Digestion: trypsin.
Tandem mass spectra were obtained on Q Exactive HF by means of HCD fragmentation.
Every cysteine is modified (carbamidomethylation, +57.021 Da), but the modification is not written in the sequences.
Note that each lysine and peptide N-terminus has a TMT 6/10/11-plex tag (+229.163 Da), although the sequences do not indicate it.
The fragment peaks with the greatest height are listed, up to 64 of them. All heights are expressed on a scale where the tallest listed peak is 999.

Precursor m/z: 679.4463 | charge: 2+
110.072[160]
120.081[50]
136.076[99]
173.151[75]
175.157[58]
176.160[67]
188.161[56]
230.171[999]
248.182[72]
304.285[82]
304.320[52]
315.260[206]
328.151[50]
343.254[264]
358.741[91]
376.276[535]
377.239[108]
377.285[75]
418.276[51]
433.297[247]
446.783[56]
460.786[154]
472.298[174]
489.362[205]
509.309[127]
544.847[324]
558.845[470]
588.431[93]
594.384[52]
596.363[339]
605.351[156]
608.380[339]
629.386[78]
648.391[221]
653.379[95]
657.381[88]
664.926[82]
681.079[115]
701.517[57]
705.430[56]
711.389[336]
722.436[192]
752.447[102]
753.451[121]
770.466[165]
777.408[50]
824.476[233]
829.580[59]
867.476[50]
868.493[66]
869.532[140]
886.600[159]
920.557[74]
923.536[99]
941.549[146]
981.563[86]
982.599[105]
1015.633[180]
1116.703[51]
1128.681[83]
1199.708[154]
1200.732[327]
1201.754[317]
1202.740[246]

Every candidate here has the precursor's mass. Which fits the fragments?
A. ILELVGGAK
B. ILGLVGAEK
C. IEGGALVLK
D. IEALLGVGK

Answer: C

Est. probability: 99%
Annotation: y1 at 376.28; y2 at 489.36; y3 at 588.43; y4 at 701.52; y6 at 829.58; y7 at 886.60; y8 at 1015.63; b1 at 343.25; b2 at 472.30; b5 at 657.38; b6 at 770.47; b7 at 869.53; b6-H2O at 752.45; a1 at 315.26; a5 at 629.39; whole tag at 230.17